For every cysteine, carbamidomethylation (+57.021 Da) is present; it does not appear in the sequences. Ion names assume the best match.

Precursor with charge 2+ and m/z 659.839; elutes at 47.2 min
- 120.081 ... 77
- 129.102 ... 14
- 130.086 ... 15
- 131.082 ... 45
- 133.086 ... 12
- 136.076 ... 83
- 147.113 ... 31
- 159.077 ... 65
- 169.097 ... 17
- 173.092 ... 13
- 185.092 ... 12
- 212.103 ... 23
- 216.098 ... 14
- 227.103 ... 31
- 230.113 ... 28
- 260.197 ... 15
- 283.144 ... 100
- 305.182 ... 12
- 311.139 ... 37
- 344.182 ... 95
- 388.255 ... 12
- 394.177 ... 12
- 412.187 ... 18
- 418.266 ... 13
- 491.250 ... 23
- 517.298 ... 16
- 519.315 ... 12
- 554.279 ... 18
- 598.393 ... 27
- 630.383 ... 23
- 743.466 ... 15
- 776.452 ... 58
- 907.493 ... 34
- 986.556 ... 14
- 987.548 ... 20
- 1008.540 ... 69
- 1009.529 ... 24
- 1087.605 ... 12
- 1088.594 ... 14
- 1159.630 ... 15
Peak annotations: 147.11 is y1+ +K, 305.18 is y3+ +GT, 418.27 is y4+ +L, 519.32 is y5+ +T, 776.45 is y8+ +GSL, 907.49 is y9+ +M, 1008.54 is y10+ +T, 311.14 is b2+ +FY, 412.19 is b3+ +T, 129.10 is y1-H2O+, 130.09 is y1-NH3+, 394.18 is b3-H2O+, 283.14 is a2+, 131.08 is int(GT-CO), 159.08 is int(GT), 120.08 is imm(F), 136.08 is imm(Y)
Possible peptides: {"FYTMGSLTLGTK": "very strong, 99%"}
PTMs: none
Calculated monoisotopic mass: 1317.6639 Da
Species: Synechocystis sp.
Measured neutral mass: 1317.663 Da
Order taken from the database: F1-Y2, G5-L7, G10-T11

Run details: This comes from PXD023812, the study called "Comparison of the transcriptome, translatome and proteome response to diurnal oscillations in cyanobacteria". Sample from Synechocystis sp. PCC 6803 substr. GT-I. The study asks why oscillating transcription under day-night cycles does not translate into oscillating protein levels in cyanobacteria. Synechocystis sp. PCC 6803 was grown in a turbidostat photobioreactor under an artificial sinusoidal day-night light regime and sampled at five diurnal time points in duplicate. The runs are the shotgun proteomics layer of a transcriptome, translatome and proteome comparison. Protein digestion was performed with trypsin. Instrument: Q Exactive HF (fragmentation by HCD).